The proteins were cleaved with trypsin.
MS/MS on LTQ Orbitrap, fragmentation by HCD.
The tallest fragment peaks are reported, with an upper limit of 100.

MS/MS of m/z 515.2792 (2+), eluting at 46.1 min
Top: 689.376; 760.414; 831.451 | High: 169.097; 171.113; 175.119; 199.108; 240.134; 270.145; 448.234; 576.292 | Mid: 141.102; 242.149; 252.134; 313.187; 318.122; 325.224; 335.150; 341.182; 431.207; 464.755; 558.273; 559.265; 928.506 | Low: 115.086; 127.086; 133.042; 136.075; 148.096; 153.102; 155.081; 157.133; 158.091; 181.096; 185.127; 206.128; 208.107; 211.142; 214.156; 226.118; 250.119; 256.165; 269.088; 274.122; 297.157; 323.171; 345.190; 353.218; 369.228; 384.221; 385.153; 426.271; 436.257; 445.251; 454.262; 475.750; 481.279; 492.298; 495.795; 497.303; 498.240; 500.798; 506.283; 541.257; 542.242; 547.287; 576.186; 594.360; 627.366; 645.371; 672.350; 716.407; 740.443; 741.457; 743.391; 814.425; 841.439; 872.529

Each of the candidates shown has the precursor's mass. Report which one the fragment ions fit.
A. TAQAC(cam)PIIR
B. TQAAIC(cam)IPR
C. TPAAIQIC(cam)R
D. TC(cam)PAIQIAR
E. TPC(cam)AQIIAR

Choose C, TPAAIQIC(cam)R.

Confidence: 99%
Fragment annotation:
mz,ion
133.042,C(cam) immonium
141.102,int(PA-CO)
157.133,int(AI-CO)
158.091,y1-NH3
169.097,int(PA)
171.113,a2
175.119,y1
181.096,b2-H2O
185.127,int(AI)
199.108,b2
240.134,int(PAA)
242.149,a3
252.134,b3-H2O
256.165,int(AAI)
270.145,b3
274.122,int(IC(cam))
313.187,a4
318.122,y2-NH3
323.171,b4-H2O
335.150,y2
341.182,b4
345.190,y5^2
353.218,int(PAAI)
426.271,a5
431.207,y3-NH3
436.257,b5-H2O
448.234,y3
454.262,b5
464.755,y8^2
481.279,int(PAAIQ)
559.265,y4-NH3
576.292,y4
594.360,int(PAAIQI)
672.350,y5-NH3
689.376,y5
743.391,y6-NH3
760.414,y6
814.425,y7-NH3
831.451,y7
928.506,y8